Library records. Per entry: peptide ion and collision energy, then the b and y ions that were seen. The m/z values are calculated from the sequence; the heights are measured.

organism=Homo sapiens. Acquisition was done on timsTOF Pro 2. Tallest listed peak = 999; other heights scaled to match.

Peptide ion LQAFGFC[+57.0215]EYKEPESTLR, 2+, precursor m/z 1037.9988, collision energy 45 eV
[242.150, 551] b2
[460.255, 688] b4
[605.325, 768] y5
[664.345, 222] b6
[702.378, 999] y6
[831.421, 373] y7
[959.516, 275] y8
[1116.482, 417] b9
[1411.652, 280] y11

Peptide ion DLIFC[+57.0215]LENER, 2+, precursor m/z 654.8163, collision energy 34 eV
[229.118, 999] b2
[342.202, 558] b3
[418.204, 760] y3
[489.271, 464] b4
[547.247, 525] y4
[649.301, 478] b5
[660.331, 324] y5
[820.362, 694] y6
[967.430, 539] y7
[1080.514, 474] y8

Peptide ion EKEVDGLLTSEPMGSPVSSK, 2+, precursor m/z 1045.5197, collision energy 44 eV
[387.187, 345] b3
[517.298, 492] y5
[601.283, 643] b5
[604.330, 622] y6
[658.304, 690] b6
[884.472, 816] b8
[889.445, 711] y9
[985.520, 622] b9
[1105.519, 999] y11
[1201.595, 345] b11
[1206.567, 267] y12
[1319.651, 445] y13
[1489.757, 601] y15
[1604.784, 460] y16

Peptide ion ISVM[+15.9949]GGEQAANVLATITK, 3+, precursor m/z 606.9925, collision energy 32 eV
[361.245, 999] y3
[373.245, 53] y7^2
[447.227, 692] b4
[462.292, 456] y4
[533.329, 586] y5
[561.270, 485] b6
[646.413, 279] y6
[690.313, 375] b7
[745.482, 572] y7
[818.371, 562] b8
[859.525, 840] y8
[889.408, 519] b9
[930.562, 533] y9
[960.445, 855] b10
[1074.488, 283] b11
[1129.658, 408] y11